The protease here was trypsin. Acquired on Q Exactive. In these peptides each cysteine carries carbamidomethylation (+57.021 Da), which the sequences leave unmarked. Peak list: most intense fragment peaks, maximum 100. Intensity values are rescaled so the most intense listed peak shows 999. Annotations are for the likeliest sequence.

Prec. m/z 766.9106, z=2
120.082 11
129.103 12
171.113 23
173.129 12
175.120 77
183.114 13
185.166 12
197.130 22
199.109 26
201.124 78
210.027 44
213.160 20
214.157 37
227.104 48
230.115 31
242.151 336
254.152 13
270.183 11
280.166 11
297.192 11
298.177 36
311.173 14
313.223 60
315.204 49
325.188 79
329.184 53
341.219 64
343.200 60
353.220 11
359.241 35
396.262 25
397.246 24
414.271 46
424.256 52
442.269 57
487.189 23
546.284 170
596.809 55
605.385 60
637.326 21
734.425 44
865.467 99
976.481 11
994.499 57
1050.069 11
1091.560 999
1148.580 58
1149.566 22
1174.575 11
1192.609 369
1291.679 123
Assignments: y1 +R at 175.120, y3 +AI at 359.241, y5 +FV at 605.385, y6 +E at 734.425, y7 +M at 865.467, y8 +E at 994.499, y9 +P at 1091.560, y9^2 at 546.284, y10 +T at 1192.609, y10^2 at 596.809, y11 +V at 1291.679, b3 +AGI at 242.151, b4 +V at 341.219, b5 +T at 442.269, b5-18 at 424.256, a3 at 214.157, a4 at 313.223, a5 at 414.271, internal GI at 171.113, internal VT-28 at 173.129, internal VT-18 at 183.114, internal IV-28 at 185.166, internal TP at 199.109, internal VT at 201.124, internal IV at 213.160, internal PE at 227.104, internal GIV at 270.183, internal VTP-18 at 280.166, internal VTP at 298.177, internal PEME at 487.189, Imm-F at 120.082
Plausible peptides:
  AGIVTPEMEFVAIR: 0.99
Modifications: none
Calculated mass: 1531.8069 Da
Explained intensity: 84%
Backbone bonds with an ion: 9 of 13
Residues the ladder does not order: A1-I3, F10-V11, A12-I13